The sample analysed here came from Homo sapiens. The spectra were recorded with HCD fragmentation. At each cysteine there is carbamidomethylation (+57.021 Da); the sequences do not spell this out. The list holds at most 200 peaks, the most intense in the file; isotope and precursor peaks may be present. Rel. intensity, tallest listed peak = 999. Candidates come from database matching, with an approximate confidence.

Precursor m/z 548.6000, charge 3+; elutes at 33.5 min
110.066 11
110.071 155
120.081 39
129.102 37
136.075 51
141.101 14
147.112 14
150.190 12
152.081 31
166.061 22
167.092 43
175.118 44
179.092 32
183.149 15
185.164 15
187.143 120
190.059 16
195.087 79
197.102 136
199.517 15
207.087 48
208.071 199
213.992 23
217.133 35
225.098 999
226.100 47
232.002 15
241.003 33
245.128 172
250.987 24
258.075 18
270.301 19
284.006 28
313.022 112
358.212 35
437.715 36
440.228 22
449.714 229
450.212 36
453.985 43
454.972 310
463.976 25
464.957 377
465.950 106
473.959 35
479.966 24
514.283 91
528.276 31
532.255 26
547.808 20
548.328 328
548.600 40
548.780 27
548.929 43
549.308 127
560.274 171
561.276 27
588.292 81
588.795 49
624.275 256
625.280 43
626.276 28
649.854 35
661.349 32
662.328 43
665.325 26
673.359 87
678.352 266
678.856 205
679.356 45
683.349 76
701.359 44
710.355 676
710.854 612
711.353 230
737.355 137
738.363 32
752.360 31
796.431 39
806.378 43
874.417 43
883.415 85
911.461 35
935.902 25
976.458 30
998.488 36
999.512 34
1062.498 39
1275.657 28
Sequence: SHPFLSTHLGSSM(ox)AR
Assignment confidence: 0.99
Modifications: oxidation on M13
Precursor error: -6.3 ppm
Explained intensity: 57%
Observed mass: 1642.778 Da
Stretches of unproven order: S1-H2, P3-F4, S6-T7, G10-A14
Fragment matches:
110.07: H immonium
120.08: F immonium
175.12: y1
207.09: b2-H2O
217.13: internal PF-CO
225.10: b2
226.10: b2 iso1
245.13: internal PF
358.21: internal PFL
437.72: y8(2+)
548.60: p(3+)
560.27: y6-CH4SO
561.28: y6-CH4SO iso1
588.29: y11(2+)
588.80: y11(2+) iso1
624.28: y6
625.28: y6 iso1
673.36: y7-CH4SO
678.35: y13-CH4SO(2+)
678.86: y13-CH4SO(2+) iso1
679.36: y13-CH4SO(2+) iso2
683.35: internal PFLSTH
710.36: y13(2+)
710.85: y13(2+) iso1
711.35: y13(2+) iso2
737.36: y7
738.36: y7 iso1
874.42: y8
911.46: y9-CH4SO
1062.50: y10